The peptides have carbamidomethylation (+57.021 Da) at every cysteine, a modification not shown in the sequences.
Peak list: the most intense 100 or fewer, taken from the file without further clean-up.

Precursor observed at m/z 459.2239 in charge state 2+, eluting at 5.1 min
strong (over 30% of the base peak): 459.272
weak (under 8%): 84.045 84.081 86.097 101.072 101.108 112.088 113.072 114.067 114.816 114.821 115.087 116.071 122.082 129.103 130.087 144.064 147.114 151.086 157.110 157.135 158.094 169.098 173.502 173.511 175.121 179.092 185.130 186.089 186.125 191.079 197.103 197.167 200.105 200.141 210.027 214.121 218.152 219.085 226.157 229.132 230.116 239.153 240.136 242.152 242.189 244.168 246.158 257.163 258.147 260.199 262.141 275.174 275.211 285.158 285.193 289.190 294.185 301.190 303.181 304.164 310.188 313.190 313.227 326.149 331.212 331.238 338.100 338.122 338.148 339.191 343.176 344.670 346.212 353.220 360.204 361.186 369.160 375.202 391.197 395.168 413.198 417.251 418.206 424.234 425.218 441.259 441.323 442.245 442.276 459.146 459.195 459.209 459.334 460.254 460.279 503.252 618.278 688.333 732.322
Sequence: GKNDSDGPK
Estimated confidence: highly likely, 90%
Modified residues: none
Molecular formula: C36H60N12O16
Mass error: +9.0 ppm
Explained intensity: 8%
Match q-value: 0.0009
Source protein: Eukaryotic translation initiation factor 1A (TIF11, P38912)
Protein's organism: Saccharomyces cerevisiae
Precursor neutral mass: 916.433 Da
Stretches of unproven order: G1-K2, S5-D6
Annotated peaks: y1-H2O at 129.10, Imm-K-NH3 at 84.08, y1 at 147.11, y2 at 244.17, y7 at 732.32, b2 at 186.13, y3 at 301.19, y1-NH3 at 130.09, y5 at 503.25, Imm-K at 101.11, b2-NH3 at 169.10, y6 at 618.28, y2-H2O at 226.16

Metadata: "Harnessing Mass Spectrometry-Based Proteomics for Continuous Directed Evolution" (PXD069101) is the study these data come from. This sample is of Saccharomyces cerevisiae origin. Experimental condition: method: nano C18 LC, Orbitrap Fusion DDA, label-free. enzyme=trypsin. The spectra were recorded with HCD fragmentation.